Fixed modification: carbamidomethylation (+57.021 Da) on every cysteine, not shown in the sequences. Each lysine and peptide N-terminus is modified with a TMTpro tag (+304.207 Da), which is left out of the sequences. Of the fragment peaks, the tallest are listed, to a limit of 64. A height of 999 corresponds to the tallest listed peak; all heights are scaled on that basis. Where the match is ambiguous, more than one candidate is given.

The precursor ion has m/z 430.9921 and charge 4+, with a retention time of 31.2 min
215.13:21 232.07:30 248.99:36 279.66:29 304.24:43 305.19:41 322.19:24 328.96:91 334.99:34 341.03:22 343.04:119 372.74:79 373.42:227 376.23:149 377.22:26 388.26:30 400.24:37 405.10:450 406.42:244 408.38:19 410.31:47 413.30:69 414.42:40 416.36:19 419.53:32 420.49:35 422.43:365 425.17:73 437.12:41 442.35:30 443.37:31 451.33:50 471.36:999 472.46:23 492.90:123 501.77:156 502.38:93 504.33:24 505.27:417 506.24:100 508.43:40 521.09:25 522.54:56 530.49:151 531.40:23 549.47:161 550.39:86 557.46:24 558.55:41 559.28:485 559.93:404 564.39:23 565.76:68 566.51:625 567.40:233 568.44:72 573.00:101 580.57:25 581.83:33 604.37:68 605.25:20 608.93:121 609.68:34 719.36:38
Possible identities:
1. AEVDEEHRK 99%
Modifications: only the fixed ones | Matched intensity: 27% | Bonds covered: 5 of 8 | From protein: Biogenesis of lysosome-related organelles complex 1 subunit 5 (BLOC1S5, Q8TDH9) | Residues: 157-165
Fragment assignments: 376.23 b1; 377.22 b1 M+1; 406.42 y7+++; 451.33 y1; 492.90 y5-H2O++; 501.77 y5++; 505.27 b2; 506.24 b2 M+1; 559.28 y6++; 604.37 b3; 605.25 b3 M+1; 608.93 y7++; 719.36 b4

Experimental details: The material is from Homo sapiens. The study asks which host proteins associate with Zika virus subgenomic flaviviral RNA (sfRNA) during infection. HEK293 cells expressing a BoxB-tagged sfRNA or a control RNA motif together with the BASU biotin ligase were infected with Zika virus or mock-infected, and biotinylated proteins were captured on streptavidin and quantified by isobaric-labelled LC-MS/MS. Sample conditions: strain: HEK293; material: streptavidin pulldown of cell lysate; extract: biotinylated proteins (BASU proximity labelling, streptavidin enrichment); mixed conditions: ZIKV sfRNA-BoxB or control RNA motif, Zika virus or mock infection. Proteolysis: trypsin. Setup: Q Exactive HF, CID. Fragment tolerance: 0.5 m/z.